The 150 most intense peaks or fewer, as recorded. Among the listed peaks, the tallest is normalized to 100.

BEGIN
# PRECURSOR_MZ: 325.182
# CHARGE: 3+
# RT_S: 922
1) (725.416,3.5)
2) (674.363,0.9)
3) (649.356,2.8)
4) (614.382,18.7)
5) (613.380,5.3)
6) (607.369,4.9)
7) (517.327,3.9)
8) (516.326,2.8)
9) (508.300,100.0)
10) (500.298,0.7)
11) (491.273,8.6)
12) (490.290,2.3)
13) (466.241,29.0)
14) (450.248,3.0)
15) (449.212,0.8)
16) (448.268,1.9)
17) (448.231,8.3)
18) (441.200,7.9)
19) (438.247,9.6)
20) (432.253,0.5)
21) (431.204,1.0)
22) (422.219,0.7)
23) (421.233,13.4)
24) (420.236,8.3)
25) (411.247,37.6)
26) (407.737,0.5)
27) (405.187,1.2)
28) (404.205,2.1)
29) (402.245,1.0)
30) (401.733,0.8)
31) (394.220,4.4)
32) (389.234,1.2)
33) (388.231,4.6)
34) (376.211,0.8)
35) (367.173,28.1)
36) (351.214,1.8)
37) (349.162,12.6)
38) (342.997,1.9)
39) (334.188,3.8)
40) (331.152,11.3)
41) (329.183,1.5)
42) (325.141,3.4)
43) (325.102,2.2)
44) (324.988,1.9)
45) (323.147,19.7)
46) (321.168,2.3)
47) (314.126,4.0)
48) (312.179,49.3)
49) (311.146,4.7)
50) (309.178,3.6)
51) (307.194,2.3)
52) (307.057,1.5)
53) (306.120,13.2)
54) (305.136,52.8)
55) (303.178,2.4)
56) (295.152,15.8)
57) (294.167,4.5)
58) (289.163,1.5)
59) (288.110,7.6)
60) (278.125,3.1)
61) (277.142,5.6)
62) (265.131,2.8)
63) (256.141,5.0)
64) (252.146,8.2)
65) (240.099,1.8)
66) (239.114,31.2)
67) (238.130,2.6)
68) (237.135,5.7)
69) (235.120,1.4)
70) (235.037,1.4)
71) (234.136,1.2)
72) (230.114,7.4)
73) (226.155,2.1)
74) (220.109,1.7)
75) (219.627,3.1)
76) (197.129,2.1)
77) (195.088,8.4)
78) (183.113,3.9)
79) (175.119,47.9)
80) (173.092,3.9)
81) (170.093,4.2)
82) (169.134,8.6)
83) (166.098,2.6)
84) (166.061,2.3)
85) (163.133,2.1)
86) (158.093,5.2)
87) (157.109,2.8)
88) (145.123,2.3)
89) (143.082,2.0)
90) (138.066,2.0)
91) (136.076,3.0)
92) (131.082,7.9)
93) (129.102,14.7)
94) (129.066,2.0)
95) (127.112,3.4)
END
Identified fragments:
175.12,y1 +R
312.18,y2 +H
411.25,y3 +V
508.30,y4 +P
607.37,y5 +V
239.11,b2 +HT
367.17,b3 +Q
466.24,b4 +V
157.11,y1-H2O
158.09,y1-NH3
294.17,y2-H2O
295.15,y2-NH3
394.22,y3-NH3
490.29,y4-H2O
491.27,y4-NH3
349.16,b3-H2O
448.23,b4-H2O
449.21,b4-NH3
438.25,a4
169.13,internal VP-CO
197.13,internal VP
230.11,internal TQ
237.14,internal VH
329.18,internal TQV
334.19,internal PVH
Candidate: HTQVPVHR (99%)
Formula: C42H68N16O11; Theoretical neutral mass: 972.5253 Da; Bonds covered: 6 of 7; Protein match: Sorting nexin-18 (SNX18, Q96RF0); Taxon: Homo sapiens; Measured neutral mass: 972.524 Da; Residues the ladder does not order: H1-T2

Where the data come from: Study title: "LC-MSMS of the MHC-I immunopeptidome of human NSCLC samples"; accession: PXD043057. Material from Homo sapiens was analysed. Sample details: material: lung tumor tissue; clinical group: non-small cell lung carcinoma; extract: MHC class I immunoprecipitation (W6/32), eluted peptides. Take into account that no protease digestion was applied to these peptides. The instrument in this experiment was orbitrap.